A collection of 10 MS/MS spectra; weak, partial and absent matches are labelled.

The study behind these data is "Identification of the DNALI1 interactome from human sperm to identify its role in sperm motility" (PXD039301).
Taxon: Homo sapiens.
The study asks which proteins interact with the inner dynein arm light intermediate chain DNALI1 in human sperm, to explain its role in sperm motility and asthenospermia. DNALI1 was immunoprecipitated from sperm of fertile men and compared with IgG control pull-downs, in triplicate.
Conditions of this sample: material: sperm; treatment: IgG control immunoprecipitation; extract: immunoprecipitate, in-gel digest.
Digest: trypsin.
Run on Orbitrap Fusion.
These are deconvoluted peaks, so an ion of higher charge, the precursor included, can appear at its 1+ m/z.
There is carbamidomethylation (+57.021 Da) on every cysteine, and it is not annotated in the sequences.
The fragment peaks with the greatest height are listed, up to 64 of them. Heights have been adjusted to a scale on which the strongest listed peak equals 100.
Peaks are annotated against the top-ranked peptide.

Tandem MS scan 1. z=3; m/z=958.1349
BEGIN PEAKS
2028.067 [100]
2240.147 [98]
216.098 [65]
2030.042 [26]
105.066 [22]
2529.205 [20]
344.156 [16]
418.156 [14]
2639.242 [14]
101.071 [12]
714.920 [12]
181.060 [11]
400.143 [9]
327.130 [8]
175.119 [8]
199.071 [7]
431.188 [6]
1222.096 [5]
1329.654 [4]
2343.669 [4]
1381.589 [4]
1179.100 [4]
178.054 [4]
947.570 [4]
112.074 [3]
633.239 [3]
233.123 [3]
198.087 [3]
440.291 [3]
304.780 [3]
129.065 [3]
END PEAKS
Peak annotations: none
Leading candidate: no peptide assigned

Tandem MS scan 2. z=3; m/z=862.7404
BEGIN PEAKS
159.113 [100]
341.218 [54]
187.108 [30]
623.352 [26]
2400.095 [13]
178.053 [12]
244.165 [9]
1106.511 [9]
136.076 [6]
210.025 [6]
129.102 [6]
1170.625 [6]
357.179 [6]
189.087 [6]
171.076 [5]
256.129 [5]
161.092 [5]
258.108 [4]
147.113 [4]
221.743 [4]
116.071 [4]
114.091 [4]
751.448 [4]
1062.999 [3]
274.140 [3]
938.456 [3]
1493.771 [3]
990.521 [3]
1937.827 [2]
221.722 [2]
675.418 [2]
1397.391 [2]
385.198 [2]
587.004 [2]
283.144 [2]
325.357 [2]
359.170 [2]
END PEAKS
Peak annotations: none
Leading candidate: no confident match

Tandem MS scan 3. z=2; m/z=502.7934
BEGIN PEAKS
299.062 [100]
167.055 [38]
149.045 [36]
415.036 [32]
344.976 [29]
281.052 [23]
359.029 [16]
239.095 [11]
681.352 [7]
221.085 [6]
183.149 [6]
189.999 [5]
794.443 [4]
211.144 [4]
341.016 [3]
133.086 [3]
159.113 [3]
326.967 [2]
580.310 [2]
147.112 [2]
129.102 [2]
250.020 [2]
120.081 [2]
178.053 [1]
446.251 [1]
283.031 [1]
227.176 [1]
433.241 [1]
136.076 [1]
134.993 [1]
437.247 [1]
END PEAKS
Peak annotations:
120.081 → imm F
129.102 → y1-18
147.112 → y1
183.149 → a2
211.144 → b2
433.241 → y5
437.247 → y9-18^2
446.251 → y9^2
580.310 → y6
681.352 → y7
794.443 → y8
Leading candidate: LPLTFGAGTK
Chance of being right: 0.45
Runners-up: IPLTFGAGTK (prob. 0.45)
The I/L forms fit the peaks equally well.

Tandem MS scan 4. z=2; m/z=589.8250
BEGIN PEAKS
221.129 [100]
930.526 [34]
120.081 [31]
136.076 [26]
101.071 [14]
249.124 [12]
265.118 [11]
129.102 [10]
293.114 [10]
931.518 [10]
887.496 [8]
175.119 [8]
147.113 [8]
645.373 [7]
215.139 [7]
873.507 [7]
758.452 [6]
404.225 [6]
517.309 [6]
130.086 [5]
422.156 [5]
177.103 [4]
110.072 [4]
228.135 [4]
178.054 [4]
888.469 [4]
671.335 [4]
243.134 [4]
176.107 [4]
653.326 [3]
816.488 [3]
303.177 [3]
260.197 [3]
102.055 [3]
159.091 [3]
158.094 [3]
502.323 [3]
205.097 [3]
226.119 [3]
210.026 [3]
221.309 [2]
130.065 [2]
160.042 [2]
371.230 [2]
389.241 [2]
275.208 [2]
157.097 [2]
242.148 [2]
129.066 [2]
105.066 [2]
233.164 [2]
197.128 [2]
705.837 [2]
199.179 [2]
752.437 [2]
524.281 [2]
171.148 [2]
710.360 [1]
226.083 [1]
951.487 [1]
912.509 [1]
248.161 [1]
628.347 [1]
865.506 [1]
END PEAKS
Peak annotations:
102.055 → imm E
120.081 → imm F
129.102 → y1-18
130.086 → y1-17
147.113 → y1
177.103 → internal FG-28
205.097 → internal FG
215.139 → internal LE-28
221.129 → a2
243.134 → internal LE
249.124 → b2
260.197 → y2
371.230 → y3-18
389.241 → y3
502.323 → y4
816.488 → y7
873.507 → y8
912.509 → y9-18
930.526 → y9
Leading candidate: TFGGGTK(+27.99)LEIK
Chance of being right: 0.90
Runners-up: none
Chemical formula: C53H87N13O17
Monoisotopic mass: 1177.6343 Da
Error: +1.0 ppm
Cleavages seen: 7 of 10

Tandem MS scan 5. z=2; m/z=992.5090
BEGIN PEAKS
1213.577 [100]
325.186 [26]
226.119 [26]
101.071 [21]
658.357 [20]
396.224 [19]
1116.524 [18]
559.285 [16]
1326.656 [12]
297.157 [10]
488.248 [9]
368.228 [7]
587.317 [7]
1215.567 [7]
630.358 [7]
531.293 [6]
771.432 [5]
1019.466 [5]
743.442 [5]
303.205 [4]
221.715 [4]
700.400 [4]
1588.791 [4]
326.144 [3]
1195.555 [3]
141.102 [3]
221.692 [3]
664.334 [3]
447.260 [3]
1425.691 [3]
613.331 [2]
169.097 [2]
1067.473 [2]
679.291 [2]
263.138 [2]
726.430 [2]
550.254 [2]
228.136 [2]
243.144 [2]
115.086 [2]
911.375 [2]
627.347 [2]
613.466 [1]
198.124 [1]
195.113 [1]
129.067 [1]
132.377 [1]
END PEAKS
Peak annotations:
101.071 → imm Q
141.102 → a2
169.097 → b2
195.113 → internal PP
198.124 → internal PQ-28
226.119 → internal PQ
228.136 → internal QV
263.138 → internal VY
297.157 → b3
303.205 → y2
325.186 → internal PQV
368.228 → a4
396.224 → b4
488.248 → internal PQVY
531.293 → a5
550.254 → y9-17^2
559.285 → b5
587.317 → internal PQVYV
630.358 → a6
658.357 → b6
664.334 → y5
679.291 → internal PPPEEE
700.400 → internal PQVYVL
743.442 → a7
771.432 → b7
1019.466 → y8
1116.524 → y9
1195.555 → y10-18
1213.577 → y10
1326.656 → y11
1588.791 → y13
Leading candidate: APQVYVLPPPEEEMTK(+27.99)K
Chance of being right: 0.85
Runners-up: APQVYVLPPPEEEMTKK(+27.99) (prob. 0.05)
Localization is not certain.
Chemical formula: C90H142N20O28S
Monoisotopic mass: 1983.0023 Da
Error: +0.6 ppm
Cleavages seen: 10 of 16

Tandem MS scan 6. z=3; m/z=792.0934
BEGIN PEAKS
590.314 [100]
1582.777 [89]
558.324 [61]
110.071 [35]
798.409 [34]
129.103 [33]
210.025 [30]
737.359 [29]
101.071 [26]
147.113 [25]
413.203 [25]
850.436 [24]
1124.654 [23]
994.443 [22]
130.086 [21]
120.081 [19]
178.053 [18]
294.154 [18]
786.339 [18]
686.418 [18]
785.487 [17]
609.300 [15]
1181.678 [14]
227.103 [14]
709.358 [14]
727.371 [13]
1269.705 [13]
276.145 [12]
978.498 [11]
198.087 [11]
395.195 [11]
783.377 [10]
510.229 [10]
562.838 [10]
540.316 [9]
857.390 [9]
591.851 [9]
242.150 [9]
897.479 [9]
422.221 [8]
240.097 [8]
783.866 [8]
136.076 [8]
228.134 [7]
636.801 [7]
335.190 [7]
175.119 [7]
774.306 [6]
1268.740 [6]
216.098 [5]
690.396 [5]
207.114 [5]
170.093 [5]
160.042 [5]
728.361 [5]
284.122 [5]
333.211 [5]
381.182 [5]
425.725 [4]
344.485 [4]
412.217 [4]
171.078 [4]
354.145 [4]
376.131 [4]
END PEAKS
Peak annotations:
101.071 → imm Q
110.071 → imm H
129.103 → a2
130.086 → y1-17
147.113 → y1
198.087 → internal GAS-18
216.098 → internal GAS
276.145 → b3-18
284.122 → internal GPE
294.154 → b3
333.211 → y3
381.182 → b4
412.217 → internal PGASV
425.725 → b8^2
510.229 → b5
540.316 → y6-18
558.324 → y6
562.838 → y11^2
609.300 → b6
686.418 → y7
709.358 → a7
737.359 → b7
785.487 → y8
850.436 → b8
978.498 → b9
1124.654 → y11
1181.678 → y12
1268.740 → y13
Leading candidate: GVHSEVQLQQSGPELVKPGASVK
Chance of being right: 0.99
Runners-up: none
Chemical formula: C103H172N30O34
Monoisotopic mass: 2373.2652 Da
Error: -2.9 ppm
Cleavages seen: 15 of 22
Specificity: one end was not made by the enzyme

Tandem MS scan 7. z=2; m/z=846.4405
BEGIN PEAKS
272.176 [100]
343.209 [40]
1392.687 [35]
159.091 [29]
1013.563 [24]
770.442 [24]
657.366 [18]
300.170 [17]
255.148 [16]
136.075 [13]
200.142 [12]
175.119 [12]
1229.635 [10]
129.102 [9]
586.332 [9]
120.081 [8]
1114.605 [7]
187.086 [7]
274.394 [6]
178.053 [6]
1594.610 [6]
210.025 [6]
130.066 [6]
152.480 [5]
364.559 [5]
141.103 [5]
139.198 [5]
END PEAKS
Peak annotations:
136.075 → imm Y
159.091 → imm W
175.119 → y1
272.176 → a2
300.170 → b2
343.209 → y3
586.332 → y6
657.366 → y7
770.442 → y8
1013.563 → y10
1114.605 → y11
1229.635 → y12
1392.687 → y13
Leading candidate: WIYDTSK(+27.99)LASGVPAR
Chance of being right: 0.85
Runners-up: none
Chemical formula: C77H118N20O23
Monoisotopic mass: 1690.8679 Da
Error: -0.8 ppm
Cleavages seen: 9 of 14

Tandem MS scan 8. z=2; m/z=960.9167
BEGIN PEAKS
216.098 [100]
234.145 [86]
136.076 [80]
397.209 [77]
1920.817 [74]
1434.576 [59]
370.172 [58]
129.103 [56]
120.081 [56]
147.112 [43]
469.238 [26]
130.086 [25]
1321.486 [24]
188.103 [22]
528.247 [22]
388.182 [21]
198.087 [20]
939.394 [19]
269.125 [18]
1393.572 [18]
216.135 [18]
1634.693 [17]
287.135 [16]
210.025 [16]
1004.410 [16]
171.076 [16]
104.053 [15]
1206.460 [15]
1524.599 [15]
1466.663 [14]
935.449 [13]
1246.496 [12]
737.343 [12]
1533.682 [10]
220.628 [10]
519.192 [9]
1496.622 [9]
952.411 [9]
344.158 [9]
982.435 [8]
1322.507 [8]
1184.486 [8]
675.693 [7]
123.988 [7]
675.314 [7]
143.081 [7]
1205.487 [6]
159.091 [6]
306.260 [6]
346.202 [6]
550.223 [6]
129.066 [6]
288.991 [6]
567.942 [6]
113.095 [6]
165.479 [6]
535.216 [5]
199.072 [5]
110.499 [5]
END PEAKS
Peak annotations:
104.053 → imm M
120.081 → imm F
129.103 → y1-18
130.086 → y1-17
136.076 → imm Y
147.112 → y1
188.103 → a2
198.087 → b2-18
199.072 → b2-17
216.098 → b2
216.135 → y2-18
234.145 → y2
269.125 → b3-18
287.135 → b3
370.172 → b4-18
388.182 → b4
397.209 → y3
469.238 → b5-18
528.247 → y4
675.314 → y5
737.343 → b7
939.394 → b9
952.411 → p-17^2
982.435 → y8
1184.486 → y10
1246.496 → b12
1321.486 → y11
1393.572 → b13
1434.576 → y12
1496.622 → a14
1524.599 → b14
1533.682 → y13
1634.693 → y14
1920.817 → p
Leading candidate: NTATVLDSDGSYFMYSK with a sodium ion in place of a proton (+21.982 Da) (unlocalised)
Chance of being right: 0.90
Runners-up: none

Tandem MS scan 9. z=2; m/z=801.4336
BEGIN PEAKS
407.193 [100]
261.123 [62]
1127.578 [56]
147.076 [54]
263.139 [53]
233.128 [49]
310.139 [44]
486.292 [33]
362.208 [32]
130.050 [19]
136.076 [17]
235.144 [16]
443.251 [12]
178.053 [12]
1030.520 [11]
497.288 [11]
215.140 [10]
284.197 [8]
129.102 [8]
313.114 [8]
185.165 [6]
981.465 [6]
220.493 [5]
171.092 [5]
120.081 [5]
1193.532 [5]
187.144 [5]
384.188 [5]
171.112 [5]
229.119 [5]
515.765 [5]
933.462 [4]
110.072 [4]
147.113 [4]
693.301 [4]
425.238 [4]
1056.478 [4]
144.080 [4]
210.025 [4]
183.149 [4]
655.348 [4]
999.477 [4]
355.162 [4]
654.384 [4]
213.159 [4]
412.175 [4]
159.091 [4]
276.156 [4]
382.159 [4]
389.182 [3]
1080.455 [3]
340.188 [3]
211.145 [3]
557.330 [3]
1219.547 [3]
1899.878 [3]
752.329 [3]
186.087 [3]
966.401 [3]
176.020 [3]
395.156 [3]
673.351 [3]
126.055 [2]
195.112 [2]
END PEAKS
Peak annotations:
129.102 → y1-18
136.076 → imm Y
147.113 → y1
235.144 → a2
263.139 → b2
362.208 → b3
515.765 → y9^2
933.462 → y8
1030.520 → y9
1127.578 → y10
Leading candidate: VYVLPPPAEEMTKK
Chance of being right: 0.80
Runners-up: none

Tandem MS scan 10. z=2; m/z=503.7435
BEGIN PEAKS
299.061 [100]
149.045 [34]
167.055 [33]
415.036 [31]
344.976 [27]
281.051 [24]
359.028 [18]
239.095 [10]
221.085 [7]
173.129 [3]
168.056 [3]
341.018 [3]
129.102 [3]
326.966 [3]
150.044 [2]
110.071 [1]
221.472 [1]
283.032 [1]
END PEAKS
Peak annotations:
173.129 → a2
Leading candidate: SLQTDDTAR
Chance of being right: 0.40
Runners-up: none